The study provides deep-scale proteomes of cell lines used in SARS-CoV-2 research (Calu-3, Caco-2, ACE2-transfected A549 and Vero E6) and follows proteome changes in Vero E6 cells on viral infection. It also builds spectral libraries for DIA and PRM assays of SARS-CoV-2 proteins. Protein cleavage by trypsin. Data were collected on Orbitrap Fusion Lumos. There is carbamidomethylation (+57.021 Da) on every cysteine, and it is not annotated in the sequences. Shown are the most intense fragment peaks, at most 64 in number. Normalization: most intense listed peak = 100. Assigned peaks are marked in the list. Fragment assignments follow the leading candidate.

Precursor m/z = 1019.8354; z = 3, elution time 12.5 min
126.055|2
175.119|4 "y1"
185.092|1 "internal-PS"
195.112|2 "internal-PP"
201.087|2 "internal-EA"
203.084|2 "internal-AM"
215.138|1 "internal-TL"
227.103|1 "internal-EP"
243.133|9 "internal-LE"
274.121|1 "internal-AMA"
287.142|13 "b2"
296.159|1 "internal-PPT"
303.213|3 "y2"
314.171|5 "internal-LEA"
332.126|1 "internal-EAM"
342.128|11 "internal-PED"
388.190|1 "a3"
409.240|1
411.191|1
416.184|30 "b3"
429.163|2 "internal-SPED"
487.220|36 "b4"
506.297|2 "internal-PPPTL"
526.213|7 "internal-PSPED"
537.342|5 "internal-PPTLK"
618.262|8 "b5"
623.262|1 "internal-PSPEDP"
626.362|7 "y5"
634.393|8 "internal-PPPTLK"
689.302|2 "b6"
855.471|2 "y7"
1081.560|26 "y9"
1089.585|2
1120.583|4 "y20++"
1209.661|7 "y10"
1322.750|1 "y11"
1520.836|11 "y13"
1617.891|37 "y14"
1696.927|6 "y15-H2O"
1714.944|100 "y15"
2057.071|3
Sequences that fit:
#1 [Acetyl]-MLEAMAEPSPEDPPPTLKPETQPPEKR [0.99]
Chemical formula: C133H213N33O45S2 | Cleavages seen: 16 of 26 | Neutral mass: 3056.484 Da